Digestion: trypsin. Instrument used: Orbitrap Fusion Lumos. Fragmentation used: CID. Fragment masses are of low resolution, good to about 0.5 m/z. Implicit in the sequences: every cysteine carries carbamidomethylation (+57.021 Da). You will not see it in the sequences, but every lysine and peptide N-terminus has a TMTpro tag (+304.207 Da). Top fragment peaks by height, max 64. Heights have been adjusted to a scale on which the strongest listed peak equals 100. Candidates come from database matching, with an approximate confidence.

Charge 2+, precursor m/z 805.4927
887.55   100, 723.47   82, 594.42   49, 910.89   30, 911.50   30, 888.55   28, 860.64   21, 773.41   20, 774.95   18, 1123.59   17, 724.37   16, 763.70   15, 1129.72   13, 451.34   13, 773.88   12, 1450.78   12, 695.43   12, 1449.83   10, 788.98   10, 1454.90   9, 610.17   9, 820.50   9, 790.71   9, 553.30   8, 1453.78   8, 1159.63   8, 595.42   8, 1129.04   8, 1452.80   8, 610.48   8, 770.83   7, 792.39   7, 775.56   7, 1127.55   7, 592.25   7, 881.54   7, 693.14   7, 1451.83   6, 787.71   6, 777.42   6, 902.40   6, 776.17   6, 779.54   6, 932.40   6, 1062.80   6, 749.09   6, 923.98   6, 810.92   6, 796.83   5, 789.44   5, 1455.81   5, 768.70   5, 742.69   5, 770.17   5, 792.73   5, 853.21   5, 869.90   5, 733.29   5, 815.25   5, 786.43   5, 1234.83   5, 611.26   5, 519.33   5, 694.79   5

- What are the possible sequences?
  ASFIPPLEK
Assignment confidence: secure, 99%

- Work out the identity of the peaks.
  - y1, 451.34
- b3, 610.48
- a4, 695.43
- b4, 723.47
- b4 M+1, 724.37
- y4-NH3, 773.41
- y4, 790.71
- b5, 820.50
- y5, 887.55
- y5 M+1, 888.55
- y7-H2O, 1129.72
- b8, 1159.63
- y8, 1234.83

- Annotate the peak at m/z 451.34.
  The peak at m/z 451.34 comes from y1, that is, the last residue (K), charge 1+.

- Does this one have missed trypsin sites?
  Zero missed sites.

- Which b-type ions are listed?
  b3, b4, b5 and b8.